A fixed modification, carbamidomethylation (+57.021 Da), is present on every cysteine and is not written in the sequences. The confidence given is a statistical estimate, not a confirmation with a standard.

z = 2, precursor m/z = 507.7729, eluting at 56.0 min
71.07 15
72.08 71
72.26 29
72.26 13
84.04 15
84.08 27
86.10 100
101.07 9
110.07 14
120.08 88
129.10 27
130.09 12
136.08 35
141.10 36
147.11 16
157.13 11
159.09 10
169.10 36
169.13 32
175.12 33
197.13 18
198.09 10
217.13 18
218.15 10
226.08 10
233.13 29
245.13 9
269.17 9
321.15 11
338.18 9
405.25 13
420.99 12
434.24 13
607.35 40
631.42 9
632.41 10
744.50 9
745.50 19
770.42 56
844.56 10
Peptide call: FPYGVIYR, 99%
Mods: none
Matched intensity: 50%
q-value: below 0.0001
Species: Nitrospira moscoviensis
Neutral mass: 1013.531 Da
Fragment ions:
72.08 V immonium
86.10 L/I immonium
120.08 F immonium
136.08 Y immonium
175.12 y1
217.13 a2
245.13 b2
321.15 y2-NH3
338.18 y2
434.24 y7++
607.35 y5
770.42 y6

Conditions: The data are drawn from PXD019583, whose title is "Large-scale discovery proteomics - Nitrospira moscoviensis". This sample is of Nitrospira moscoviensis origin. Recorded for this sample: run type: fraction series; strain: M-1; genome: NZ_CP011801.1; material: cells; medium: NOB mineral salts medium with nitrite; setting: membrane bioreactor, steady state; extract: soluble protein fraction, high pH reversed-phase fractionated; fraction: high pH fraction 8. Digestion was done with trypsin. The experiment used Q Exactive as its mass spectrometer.